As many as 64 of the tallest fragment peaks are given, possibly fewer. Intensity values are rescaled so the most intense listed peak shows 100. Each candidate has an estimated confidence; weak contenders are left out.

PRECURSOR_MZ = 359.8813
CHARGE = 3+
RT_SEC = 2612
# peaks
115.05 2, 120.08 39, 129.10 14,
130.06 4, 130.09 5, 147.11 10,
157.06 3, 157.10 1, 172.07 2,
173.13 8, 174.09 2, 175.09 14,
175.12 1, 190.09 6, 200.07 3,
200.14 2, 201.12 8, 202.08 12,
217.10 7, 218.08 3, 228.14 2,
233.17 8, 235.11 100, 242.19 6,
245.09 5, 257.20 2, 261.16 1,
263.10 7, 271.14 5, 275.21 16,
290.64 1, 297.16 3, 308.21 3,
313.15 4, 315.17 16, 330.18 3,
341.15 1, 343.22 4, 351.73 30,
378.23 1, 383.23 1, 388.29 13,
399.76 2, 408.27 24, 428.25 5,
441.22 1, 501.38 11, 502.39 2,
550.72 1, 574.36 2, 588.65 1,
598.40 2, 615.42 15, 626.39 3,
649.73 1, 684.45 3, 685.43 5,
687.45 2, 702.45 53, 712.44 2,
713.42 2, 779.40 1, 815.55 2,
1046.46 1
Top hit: DFISNLLKK [99%]
Precursor error: -0.9 ppm
Bond coverage: 7 of 8
Source protein: Myosin light chain kinase, smooth muscle (MYLK, Q15746)
Organism: Homo sapiens
Fragment ions:
| m/z | ion |
|---|---|
| 147.11 | y1+ |
| 275.21 | y2+ |
| 388.29 | y3+ |
| 501.38 | y4+ |
| 615.42 | y5+ |
| 308.21 | y5++ |
| 702.45 | y6+ |
| 351.73 | y6++ |
| 408.27 | y7++ |
| 263.10 | b2+ |
| 129.10 | y1-H2O+ |
| 130.09 | y1-NH3+ |
| 257.20 | y2-H2O+ |
| 598.40 | y5-NH3+ |
| 343.22 | y6-NH3++ |
| 399.76 | y7-NH3++ |
| 245.09 | b2-H2O+ |
| 235.11 | a2+ |
| 173.13 | int(IS-CO) |
| 174.09 | int(SN-CO) |
| 200.14 | int(NL-CO) |
| 201.12 | int(IS) |
| 202.08 | int(SN) |
| 228.14 | int(NL) |
| 233.17 | int(FI-CO) |
| 242.19 | int(LK) |
| 261.16 | int(FI) |
| 297.16 | int(ISN-H2O) |
| 315.17 | int(ISN) |
| 120.08 | Imm-F |

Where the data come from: The sample was sourced from Homo sapiens. The sample was digested using trypsin. Spectra were acquired by HCD fragmentation.